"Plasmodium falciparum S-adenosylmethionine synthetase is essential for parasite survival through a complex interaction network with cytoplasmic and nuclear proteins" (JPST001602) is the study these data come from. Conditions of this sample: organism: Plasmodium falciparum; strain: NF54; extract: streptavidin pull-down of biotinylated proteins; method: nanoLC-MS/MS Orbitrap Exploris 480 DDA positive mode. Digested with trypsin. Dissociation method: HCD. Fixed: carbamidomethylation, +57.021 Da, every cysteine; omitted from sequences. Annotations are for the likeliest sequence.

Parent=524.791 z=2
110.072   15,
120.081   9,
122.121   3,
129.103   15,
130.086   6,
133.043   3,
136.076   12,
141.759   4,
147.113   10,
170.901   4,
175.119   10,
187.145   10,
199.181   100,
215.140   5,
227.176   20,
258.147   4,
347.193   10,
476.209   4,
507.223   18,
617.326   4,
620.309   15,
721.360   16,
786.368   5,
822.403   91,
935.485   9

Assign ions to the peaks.
147.11 -> y1 +K; 347.19 -> y3 +AE; 507.22 -> y4 +C; 620.31 -> y5 +L; 721.36 -> y6 +T; 822.40 -> y7 +T; 935.49 -> y8 +I; 227.18 -> b2 +LI; 129.10 -> y1-H2O; 130.09 -> y1-NH3; 258.15 -> y2-H2O; 199.18 -> a2; 187.15 -> IT-CO internal; 215.14 -> IT internal; 133.04 -> imm. C(cam)

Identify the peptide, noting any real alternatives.
LITTLCAEK (99%)